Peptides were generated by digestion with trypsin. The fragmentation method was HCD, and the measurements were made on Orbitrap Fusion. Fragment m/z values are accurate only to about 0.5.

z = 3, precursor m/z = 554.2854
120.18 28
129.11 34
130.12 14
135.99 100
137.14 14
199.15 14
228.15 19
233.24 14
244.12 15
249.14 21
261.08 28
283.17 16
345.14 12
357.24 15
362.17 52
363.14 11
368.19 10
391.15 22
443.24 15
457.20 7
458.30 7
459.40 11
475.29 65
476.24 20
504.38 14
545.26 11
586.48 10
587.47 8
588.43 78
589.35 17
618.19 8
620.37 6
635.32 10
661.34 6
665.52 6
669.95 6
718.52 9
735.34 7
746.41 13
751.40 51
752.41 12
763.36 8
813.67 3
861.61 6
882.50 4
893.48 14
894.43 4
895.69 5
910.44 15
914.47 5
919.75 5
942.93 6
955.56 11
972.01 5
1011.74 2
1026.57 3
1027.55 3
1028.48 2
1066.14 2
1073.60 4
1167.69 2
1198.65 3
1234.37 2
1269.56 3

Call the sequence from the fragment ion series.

Taking the precursor at m/z 554.2854 with its charge of 3+, we get a neutral mass of 1659.834 Da.

y ions read from the C-terminal end; the starting point is water plus a proton (19.018):
y2 261.08: +242.06 = a gap consistent with E + L/I, or K/Q + N
y3 362.17: +101.09 = T
y4 475.29: +113.12 = L/I
y5 588.43: +113.14 = L/I
y6 751.40: +162.97 = Y
y8 955.56: +204.16 = a gap consistent with C + T, or F + G, or G + M(+15.99)
y9 1026.57: +71.01 = A
From the last y ion up to MH+: 634.27 = a gap (residues unknown)

b series from the N-terminal end, starting value H+ (1.007):
b2 228.15: +227.14 = a gap consistent with A + R, or K/Q + V, or L/I + N
b3 357.24: +129.09 = E
b4 504.38: +147.14 = F
b5 635.32: +130.94 = M
b(n) 763.36: +128.04 = a gap consistent with K/Q, or A + G
b(n) 910.44: +147.08 = F
b(n) 1073.60: +163.16 = Y

Joining the ladders at b 763.36 and y 955.56: 57.07 = G

Partial sequence: [gap 227.14]EFMAGFYLLT[gap 242.06]. L stands for leucine or isoleucine, which have the same mass.

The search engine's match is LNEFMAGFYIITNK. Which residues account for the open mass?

227.14 = LN (calculated 227.127)
242.06 = NK (calculated 242.138)
Peptide mass: 1659.833 Da (calculated).

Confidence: 0.99
Fragment ions:
135.99	immonium Y
588.43	y5
475.29	y4
362.17	y3
751.40	y6
129.11	y1-H2O
261.08	y2
120.18	immonium F
476.24	y4 isotope
228.15	b2
589.35	y5 isotope
357.24	b3
910.44	b8
244.12	y2-NH3
504.38	b4
752.41	y6 isotope
955.56	y8
363.14	y3 isotope
635.32	b5
763.36	b7
618.19	b5-NH3
457.20	y4-H2O
1073.60	b9
1026.57	y9